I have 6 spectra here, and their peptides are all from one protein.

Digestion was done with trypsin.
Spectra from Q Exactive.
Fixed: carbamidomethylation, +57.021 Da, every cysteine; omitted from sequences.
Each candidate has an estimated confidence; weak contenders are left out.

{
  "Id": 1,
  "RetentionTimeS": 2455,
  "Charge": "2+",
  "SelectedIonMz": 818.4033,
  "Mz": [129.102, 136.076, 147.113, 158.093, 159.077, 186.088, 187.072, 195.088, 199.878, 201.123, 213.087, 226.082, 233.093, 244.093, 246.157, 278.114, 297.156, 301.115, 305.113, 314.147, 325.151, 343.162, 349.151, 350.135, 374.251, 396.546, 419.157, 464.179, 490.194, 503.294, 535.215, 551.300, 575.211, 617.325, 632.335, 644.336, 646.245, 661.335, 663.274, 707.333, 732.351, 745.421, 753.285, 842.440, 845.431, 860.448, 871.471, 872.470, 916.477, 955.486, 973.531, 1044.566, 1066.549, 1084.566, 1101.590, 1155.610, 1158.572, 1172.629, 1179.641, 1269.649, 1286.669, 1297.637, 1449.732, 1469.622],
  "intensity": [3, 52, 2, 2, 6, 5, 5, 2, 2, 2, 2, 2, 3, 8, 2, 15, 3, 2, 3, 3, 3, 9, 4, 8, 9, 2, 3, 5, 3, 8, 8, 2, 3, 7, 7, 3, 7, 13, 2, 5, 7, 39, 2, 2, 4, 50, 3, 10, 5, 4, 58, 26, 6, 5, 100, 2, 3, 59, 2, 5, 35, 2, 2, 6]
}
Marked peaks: 129.102 y1-H2O | 136.076 immonium Y | 147.113 y1 | 158.093 internal-NA-CO | 159.077 a2 | 186.088 internal-NA | 187.072 b2 | 278.114 internal-YN | 314.147 internal-NAGA | 349.151 internal-AYN | 350.135 b3 | 374.251 y3 | 464.179 b4 | 503.294 y4 | 535.215 b5 | 551.300 y10++ | 575.211 b6-NH3 | 632.335 y5 | 646.245 b7-NH3 | 663.274 b7 | 745.421 y6 | 842.440 y7-H2O | 860.448 y7 | 973.531 y8 | 1044.566 y9 | 1084.566 y10-NH3 | 1101.590 y10 | 1155.610 y11-NH3 | 1172.629 y11 | 1269.649 y12-NH3 | 1286.669 y12 | 1449.732 y13
Leading candidate: DAYNAGAIDLEEARK
Reliability: high
Alternative assignments: none

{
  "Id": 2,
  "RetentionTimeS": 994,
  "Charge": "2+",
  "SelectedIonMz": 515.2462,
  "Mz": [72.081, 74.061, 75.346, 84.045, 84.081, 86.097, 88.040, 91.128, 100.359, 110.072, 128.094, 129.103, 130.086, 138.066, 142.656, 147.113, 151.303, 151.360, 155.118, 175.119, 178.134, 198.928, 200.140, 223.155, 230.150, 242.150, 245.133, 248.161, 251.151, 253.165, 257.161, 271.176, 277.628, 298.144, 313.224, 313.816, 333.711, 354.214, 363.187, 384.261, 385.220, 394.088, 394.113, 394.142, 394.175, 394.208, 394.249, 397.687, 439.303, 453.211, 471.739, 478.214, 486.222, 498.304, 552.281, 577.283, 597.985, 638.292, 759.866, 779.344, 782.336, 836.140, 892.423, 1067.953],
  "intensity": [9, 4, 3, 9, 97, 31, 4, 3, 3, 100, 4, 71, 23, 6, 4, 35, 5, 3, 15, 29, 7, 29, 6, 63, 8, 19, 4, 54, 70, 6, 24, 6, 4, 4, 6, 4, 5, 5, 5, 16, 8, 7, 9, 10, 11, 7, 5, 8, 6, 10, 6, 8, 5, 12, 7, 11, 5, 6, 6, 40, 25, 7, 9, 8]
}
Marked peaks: 72.081 immonium V | 74.061 immonium T | 84.081 immonium K-NH3 | 86.097 immonium L/I | 88.040 immonium D | 110.072 immonium H | 129.103 y1-H2O | 130.086 y1-NH3 | 147.113 y1 | 223.155 a2 | 230.150 y2-H2O | 248.161 y2 | 251.151 b2 | 363.187 y3 | 453.211 b4 | 478.214 y4 | 552.281 b5 | 577.283 y5 | 779.344 y7 | 782.336 b7 | 892.423 y8
Leading candidate: HLSDVDDTK
Reliability: high
Alternative assignments: none

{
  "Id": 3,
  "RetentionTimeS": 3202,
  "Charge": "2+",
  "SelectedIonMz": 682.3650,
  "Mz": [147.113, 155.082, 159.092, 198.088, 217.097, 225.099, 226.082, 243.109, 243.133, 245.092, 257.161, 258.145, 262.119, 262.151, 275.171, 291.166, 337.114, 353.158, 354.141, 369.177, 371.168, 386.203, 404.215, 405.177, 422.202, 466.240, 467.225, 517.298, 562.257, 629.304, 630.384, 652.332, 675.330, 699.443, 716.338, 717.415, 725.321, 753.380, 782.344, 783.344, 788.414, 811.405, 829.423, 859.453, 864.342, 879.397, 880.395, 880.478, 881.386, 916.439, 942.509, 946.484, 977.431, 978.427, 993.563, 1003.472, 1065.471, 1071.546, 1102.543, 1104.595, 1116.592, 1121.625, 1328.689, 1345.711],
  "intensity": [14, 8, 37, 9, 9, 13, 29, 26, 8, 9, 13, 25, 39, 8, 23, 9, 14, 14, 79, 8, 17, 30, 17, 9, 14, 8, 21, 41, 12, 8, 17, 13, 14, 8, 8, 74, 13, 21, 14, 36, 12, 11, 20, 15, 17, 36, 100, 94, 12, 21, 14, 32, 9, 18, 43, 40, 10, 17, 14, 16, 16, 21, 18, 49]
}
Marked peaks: 147.113 y1 | 225.099 b2-H2O | 226.082 b2-NH3 | 243.109 b2 | 243.133 internal-LE | 257.161 y2-H2O | 258.145 y2-NH3 | 275.171 y2 | 353.158 b3-H2O | 354.141 b3-NH3 | 371.168 b3 | 386.203 y3-H2O | 404.215 y3 | 466.240 b4-H2O | 467.225 b4-NH3 | 517.298 y4 | 629.304 b5-H2O | 630.384 y5 | 716.338 b6-H2O | 717.415 y6 | 829.423 b7-H2O | 880.478 y7 | 942.509 b8-H2O | 993.563 y8 | 1071.546 b9-H2O | 1104.595 y9-NH3 | 1121.625 y9
Leading candidate: QNQLYSILEQK
Reliability: high
Alternative assignments: none
Probable co-eluting peptide: FNVSYTFVDGSK, charge 2, m/z 682.33; its peaks: 262.119 b2 | 291.166 y3 | 652.332 y6 | 753.380 y7 | 916.439 y8 | 1003.472 y9 | 1102.543 y10

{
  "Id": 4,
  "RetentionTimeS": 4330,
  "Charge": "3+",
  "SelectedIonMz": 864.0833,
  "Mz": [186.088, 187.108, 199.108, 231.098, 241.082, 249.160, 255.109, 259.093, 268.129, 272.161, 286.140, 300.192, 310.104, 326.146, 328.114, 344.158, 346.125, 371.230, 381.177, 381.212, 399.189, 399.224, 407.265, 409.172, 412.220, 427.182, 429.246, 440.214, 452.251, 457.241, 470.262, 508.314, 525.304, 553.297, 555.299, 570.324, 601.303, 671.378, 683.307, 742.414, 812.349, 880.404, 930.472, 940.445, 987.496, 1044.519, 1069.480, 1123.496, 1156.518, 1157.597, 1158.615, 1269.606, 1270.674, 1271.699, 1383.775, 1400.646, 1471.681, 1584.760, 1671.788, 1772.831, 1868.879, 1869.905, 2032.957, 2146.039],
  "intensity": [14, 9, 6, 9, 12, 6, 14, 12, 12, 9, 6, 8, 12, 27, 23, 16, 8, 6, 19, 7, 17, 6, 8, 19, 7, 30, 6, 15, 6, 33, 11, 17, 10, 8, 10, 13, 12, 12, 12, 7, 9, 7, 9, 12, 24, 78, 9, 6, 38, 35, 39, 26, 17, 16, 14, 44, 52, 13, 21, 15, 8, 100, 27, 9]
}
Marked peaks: 187.108 internal-SV | 199.108 internal-PT | 231.098 a2 | 241.082 b2-H2O | 259.093 b2 | 268.129 internal-PTS-H2O | 272.161 internal-SLA | 286.140 internal-PTS | 300.192 internal-SVL | 328.114 b3-H2O | 346.125 b3 | 399.224 internal-PTSL | 427.182 b4-H2O | 470.262 internal-PTSLA | 601.303 internal-PTSLAM | 683.307 y5 | 812.349 y6 | 940.445 y7 | 1069.480 y8 | 1156.518 y9 | 1269.606 y10 | 1400.646 y11 | 1471.681 y12 | 1584.760 y13 | 1671.788 y14 | 1772.831 y15 | 1869.905 y16 | 2032.957 y17 | 2146.039 y18
Leading candidate: EESVLYPTSLAMISEKEFEEMK
Reliability: high
Alternative assignments: none
Probable co-eluting peptide: NASALIIGGGMAYTFLK, charge 2, m/z 863.97; its peaks: 186.088 b2 | 344.158 b4 | 407.265 y3 | 457.241 b5 | 508.314 y4 | 570.324 b6 | 671.378 y5 | 742.414 y6 | 930.472 y8 | 987.496 y9 | 1044.519 y10 | 1157.597 y11 | 1383.775 y13

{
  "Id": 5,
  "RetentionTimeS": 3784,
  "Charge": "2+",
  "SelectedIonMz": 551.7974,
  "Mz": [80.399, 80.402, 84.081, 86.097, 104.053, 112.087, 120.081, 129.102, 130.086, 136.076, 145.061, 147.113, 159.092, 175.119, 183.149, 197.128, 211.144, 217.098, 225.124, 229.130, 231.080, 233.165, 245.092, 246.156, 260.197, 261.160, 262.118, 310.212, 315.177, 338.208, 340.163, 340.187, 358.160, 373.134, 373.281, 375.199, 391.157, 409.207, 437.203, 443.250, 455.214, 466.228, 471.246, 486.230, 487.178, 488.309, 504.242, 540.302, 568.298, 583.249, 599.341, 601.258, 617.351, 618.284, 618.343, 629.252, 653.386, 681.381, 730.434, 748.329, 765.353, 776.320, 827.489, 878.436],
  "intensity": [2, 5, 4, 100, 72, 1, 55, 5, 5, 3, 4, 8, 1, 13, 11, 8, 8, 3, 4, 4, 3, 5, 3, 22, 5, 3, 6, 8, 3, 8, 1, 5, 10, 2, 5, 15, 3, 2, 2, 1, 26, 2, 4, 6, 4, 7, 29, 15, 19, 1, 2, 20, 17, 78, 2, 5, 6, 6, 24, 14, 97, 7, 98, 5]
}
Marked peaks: 84.081 immonium K-NH3 | 86.097 immonium L/I | 104.053 immonium M | 129.102 y1-H2O | 130.086 y1-NH3 | 145.061 b2 | 147.113 y1 | 260.197 y2 | 340.187 internal-PLE | 358.160 internal-LED | 373.281 y3 | 455.214 internal-PLED | 471.246 internal-LEDL | 488.309 y4 | 568.298 internal-PLEDL | 599.341 y5-H2O | 617.351 y5 | 681.381 internal-PLEDLL | 730.434 y6 | 827.489 y7
Leading candidate: SGMPLEDLLK
Reliability: high
Alternative assignments: none

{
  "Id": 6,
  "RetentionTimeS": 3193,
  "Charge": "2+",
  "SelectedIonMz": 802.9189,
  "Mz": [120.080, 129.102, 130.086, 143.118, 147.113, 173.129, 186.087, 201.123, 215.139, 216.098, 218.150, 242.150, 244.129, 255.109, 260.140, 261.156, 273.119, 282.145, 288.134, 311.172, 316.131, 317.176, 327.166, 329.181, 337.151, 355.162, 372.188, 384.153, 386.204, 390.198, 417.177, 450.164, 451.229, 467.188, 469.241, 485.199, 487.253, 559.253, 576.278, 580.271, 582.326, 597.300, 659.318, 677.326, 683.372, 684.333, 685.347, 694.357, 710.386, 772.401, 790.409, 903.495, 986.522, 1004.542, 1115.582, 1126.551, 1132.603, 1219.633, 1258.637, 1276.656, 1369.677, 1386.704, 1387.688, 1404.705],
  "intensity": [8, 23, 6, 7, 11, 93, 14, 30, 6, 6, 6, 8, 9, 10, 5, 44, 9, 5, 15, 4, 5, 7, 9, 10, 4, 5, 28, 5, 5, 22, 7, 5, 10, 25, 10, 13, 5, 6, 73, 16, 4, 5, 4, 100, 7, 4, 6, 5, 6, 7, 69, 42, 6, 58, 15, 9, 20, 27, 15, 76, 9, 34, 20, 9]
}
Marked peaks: 129.102 y1-H2O | 130.086 y1-NH3 | 147.113 y1 | 173.129 a2 | 186.087 internal-QG | 201.123 b2 | 215.139 internal-TL | 216.098 internal-SQ | 242.150 internal-LQ | 244.129 y2-NH3 | 255.109 internal-QGS-H2O | 260.140 internal-TW-CO | 261.156 y2 | 273.119 internal-QGS | 288.134 internal-TW | 311.172 b3-H2O | 316.131 internal-WE | 329.181 b3 | 372.188 y3-H2O | 386.204 b4 | 390.198 y3 | 417.177 internal-TWE | 559.253 y4-NH3 | 576.278 y4 | 659.318 y5-H2O | 677.326 y5 | 684.333 b7-H2O | 772.401 y6-H2O | 790.409 y6 | 903.495 y7 | 986.522 y8-H2O | 1004.542 y8 | 1115.582 y9-NH3 | 1132.603 y9 | 1219.633 y10 | 1258.637 y11-H2O | 1276.656 y11 | 1386.704 y12-H2O | 1387.688 y12-NH3 | 1404.705 y12
Leading candidate: SLQGSQTLLTWENK
Reliability: high
Alternative assignments: none

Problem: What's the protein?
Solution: DUF1858 domain-containing protein (FUT82_08660, A0A0B7GPE6, Treponema phagedenis).

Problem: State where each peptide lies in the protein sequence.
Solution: HLSDVDDTK (7-15), DAYNAGAIDLEEARK (24-38), QNQLYSILEQK (144-154), EESVLYPTSLAMISEKEFEEMK (207-228), SLQGSQTLLTWENK (400-413), SGMPLEDLLK (495-504).

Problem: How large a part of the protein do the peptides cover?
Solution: covered=81; length=510 residues; coverage=16%